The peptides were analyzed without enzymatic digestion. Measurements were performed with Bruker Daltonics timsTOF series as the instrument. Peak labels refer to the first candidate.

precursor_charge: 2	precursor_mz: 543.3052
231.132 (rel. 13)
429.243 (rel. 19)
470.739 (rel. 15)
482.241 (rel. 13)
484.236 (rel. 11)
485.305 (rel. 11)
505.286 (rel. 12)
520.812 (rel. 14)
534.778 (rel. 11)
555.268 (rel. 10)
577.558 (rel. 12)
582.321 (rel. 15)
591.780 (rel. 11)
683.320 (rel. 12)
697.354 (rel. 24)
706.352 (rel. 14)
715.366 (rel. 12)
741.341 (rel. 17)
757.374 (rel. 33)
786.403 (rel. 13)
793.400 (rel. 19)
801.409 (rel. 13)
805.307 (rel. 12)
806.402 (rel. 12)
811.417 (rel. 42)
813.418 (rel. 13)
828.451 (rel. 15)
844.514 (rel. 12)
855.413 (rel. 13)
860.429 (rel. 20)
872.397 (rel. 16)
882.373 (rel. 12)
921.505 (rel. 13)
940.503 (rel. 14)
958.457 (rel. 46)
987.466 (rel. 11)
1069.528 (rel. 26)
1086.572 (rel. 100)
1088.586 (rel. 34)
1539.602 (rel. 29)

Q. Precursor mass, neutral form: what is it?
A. 1084.596 Da, which is the difference m/z − 1.00728 multiplied by 2.

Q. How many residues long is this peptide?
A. 9 residues in total.

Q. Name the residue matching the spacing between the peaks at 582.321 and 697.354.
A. The residue matching the gap of 115.033 is aspartate (D), residue mass 115.027.

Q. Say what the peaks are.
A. y5 = 582.321, y6 = 697.354, b6 = 706.352, b7 = 793.400, b8 = 921.505, y8-NH3 = 940.503, y8-NH3 2+ = 470.739, parent-NH3 2+ = 534.778

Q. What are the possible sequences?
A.
- KFIDTTSKF-(-0.98) - very likely

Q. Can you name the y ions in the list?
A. y5 and y6.

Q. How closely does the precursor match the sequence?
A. The expected m/z is 543.3031, making the error +3.8 ppm.

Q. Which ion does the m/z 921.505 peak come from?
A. m/z 921.505 corresponds to b8, i.e. the first 8 residues (KFIDTTSK), charge 1+.